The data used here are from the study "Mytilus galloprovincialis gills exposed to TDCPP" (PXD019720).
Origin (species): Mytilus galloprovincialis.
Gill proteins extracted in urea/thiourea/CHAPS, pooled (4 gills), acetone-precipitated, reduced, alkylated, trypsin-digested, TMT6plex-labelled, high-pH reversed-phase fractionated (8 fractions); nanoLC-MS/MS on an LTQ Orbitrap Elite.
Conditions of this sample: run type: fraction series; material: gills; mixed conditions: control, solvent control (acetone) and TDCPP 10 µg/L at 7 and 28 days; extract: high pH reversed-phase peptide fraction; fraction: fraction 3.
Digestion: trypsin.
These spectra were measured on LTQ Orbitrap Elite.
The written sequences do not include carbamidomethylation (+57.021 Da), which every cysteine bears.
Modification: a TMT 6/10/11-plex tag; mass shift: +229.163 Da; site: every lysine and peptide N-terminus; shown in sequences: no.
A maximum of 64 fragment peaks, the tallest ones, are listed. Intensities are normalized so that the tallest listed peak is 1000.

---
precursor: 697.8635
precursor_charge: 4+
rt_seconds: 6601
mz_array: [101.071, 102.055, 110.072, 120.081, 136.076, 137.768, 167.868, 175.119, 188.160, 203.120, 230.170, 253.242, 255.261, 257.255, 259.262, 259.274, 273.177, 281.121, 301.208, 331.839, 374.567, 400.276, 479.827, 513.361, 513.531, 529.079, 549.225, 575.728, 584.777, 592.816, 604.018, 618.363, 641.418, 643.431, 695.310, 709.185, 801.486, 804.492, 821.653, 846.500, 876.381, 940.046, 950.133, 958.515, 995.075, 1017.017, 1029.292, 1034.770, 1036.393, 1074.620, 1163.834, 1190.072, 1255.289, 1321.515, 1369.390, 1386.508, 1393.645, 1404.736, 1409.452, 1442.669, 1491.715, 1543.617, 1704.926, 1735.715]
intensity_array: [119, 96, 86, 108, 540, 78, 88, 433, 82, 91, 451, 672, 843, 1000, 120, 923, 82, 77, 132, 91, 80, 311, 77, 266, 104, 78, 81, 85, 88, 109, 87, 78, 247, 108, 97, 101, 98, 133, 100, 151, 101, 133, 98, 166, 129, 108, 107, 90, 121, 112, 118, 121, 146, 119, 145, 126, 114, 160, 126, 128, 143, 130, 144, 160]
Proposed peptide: AVIQYRDDETMYVEAQKDR
Estimated confidence: good
Share of listed intensity explained: 26%
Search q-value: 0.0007
Species: Mytilus galloprovincialis
Order not shown by the fragments: Y5-Y12, V13-E14, A15-D18
Fragment ions:
y1 175.119
y5 846.500
y7 1074.620
b1 301.208
b2 400.276
b3 513.361
b4 641.418
y6-NH3 958.515
Imm-Q 101.071
Imm-E 102.055
Imm-Y 136.076
whole tag 230.170